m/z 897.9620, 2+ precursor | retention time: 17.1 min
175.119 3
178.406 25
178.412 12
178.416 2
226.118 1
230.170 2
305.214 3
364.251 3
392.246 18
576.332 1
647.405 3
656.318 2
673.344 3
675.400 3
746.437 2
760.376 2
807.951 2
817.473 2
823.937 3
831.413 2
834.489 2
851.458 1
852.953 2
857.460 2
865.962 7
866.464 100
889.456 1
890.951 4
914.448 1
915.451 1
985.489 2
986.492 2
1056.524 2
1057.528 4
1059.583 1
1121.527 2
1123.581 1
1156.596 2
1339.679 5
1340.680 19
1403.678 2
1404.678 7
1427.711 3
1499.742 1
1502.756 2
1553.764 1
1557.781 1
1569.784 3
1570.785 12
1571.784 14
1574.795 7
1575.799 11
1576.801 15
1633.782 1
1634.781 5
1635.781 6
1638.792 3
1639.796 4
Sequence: [TMTpro]-SPSVAAM[Oxidation]ASPQLC[Carbamidomethyl]R 0.90
Modifications: a TMTpro tag on the N-terminus, oxidation on M7 and carbamidomethylation on C13
Precursor mass error: +0.3 ppm
Matched intensity: 20%
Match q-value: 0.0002
Protein match: Isoform 2 of 3-mercaptopyruvate sulfurtransferase (MPST, P25325-2)
Protein positions: 15-28
Protein's organism: Homo sapiens
Observed mass: 1793.909 Da
Interpreted peaks:
| m/z | ion |
|---|---|
| 392.246 | b1 |
| 865.962 | prec-CH4SO++ |
| 1339.679 | y13-CH4SO |
| 364.251 | a1 |
| 673.344 | y5 |
| 675.400 | b4 |
| 305.214 | tag ion |
| 647.405 | a4 |
| 175.119 | y1 |
| 1056.524 | y10-CH4SO |
| 831.413 | y7 |
| 746.437 | b5 |
| 986.492 | y9-CH4SO iso1 |
| 656.318 | y5-NH3 |
| 817.473 | b6 |
| 985.489 | y9-CH4SO |
| 760.376 | y6 |
| 1403.678 | y13 |
| 576.332 | b3 |
| 889.456 | prec-NH3++ |
| 915.451 | y8-CH4SO iso1 |
| 914.448 | y8-CH4SO |

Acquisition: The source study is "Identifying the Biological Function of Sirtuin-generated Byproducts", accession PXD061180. Taxonomy: Homo sapiens. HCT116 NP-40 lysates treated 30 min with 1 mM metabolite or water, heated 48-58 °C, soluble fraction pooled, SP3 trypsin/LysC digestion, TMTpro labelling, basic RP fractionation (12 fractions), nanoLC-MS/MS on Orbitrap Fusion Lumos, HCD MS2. Conditions of this sample: strain: HCT116; material: cell lysate; extract: soluble fraction after 48-58 °C heat gradient; multiplexed treatments: water control, O-acetyl-ADP-ribose, ADP-ribose, nicotinamide, NAD, AMP (1 mM each). The digest was prepared with trypsin. Spectra were acquired by HCD fragmentation; the instrument was Orbitrap Fusion Lumos.